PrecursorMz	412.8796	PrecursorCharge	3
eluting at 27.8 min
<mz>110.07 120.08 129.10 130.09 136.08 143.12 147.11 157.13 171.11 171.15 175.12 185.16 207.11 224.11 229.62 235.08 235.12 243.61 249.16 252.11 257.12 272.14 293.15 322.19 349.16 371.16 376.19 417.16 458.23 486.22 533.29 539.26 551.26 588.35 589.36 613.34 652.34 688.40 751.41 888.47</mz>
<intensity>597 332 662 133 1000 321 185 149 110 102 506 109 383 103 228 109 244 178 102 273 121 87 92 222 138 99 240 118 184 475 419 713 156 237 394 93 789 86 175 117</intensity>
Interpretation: PHNHVLYSNR (prob. 99%)
Modified residues: none; Mass error: +0.8 ppm; Protein's organism: Homo sapiens; Observed mass: 1235.617 Da; Peptide ends: one end was not made by the enzyme; Order taken from the database: P1-H2, S8-N9
Fragment annotation: 110.07 (Imm-H), 136.08 (Imm-Y), 175.12 (y1+), 224.11 (internal HN-CO), 235.12 (b2+), 243.61 (b4++), 252.11 (internal HN), 272.14 (y2-NH3+), 293.15 (b5++), 349.16 (b3+), 376.19 (y3+), 458.23 (a4+), 486.22 (b4+), 539.26 (y4+), 652.34 (y5+), 751.41 (y6+), 888.47 (y7+)

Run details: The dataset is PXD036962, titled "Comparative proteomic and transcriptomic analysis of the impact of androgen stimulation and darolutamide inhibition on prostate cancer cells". The sample was obtained from Homo sapiens. Recorded for this sample: strain: VCaP; material: prostate cancer cell line. Enzyme used for proteolysis: trypsin. Setup: Q Exactive Plus, HCD.